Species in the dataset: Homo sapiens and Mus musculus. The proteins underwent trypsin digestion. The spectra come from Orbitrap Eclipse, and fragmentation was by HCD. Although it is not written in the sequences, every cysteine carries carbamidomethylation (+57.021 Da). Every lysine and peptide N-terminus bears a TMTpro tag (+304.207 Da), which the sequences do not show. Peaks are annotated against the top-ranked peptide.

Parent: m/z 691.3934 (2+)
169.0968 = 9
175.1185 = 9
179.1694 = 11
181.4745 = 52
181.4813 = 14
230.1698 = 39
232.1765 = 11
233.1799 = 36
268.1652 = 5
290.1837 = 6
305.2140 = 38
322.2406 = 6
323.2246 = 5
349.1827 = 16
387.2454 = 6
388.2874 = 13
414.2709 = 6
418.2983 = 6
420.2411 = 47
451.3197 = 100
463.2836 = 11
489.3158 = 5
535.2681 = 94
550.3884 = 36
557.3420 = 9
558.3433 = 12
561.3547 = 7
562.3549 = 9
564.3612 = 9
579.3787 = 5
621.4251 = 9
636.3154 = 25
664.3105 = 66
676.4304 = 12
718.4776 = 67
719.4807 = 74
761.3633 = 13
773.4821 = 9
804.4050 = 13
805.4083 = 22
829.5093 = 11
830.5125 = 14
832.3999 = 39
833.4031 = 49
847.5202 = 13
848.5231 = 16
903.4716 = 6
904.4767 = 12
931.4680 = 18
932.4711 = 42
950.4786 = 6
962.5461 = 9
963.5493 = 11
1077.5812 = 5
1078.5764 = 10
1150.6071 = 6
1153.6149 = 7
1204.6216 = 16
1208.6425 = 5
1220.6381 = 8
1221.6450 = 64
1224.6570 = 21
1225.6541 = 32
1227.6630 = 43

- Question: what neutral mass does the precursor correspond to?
  1380.772 Da, the result of (m/z minus 1.00728) times 2.

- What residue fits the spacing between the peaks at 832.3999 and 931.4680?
  A gap of 99.0681 fits valine (V), residue mass 99.0684.

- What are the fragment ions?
  451.3197  y_1
550.3884  y_2
621.4251  y_3
718.4776  y_4
847.5202  y_5
962.5461  y_6
420.2411  b_1
535.2681  b_2
664.3105  b_3
761.3633  b_4
832.3999  b_5
931.4680  b_6
829.5093  y_5-H2O
636.3154  a_3
804.4050  a_5
903.4716  a_6
268.1652  internal PAV
305.2140  whole tag
963.5493  y_6 13C

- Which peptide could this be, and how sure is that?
  DDEPAVK
Est. probability: 0.99

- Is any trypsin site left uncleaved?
  No, none.

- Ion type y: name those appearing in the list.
  y1, y2, y3, y4, y5 and y6.

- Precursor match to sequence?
  Error in ppm: -1.7 (calculated m/z 691.3946).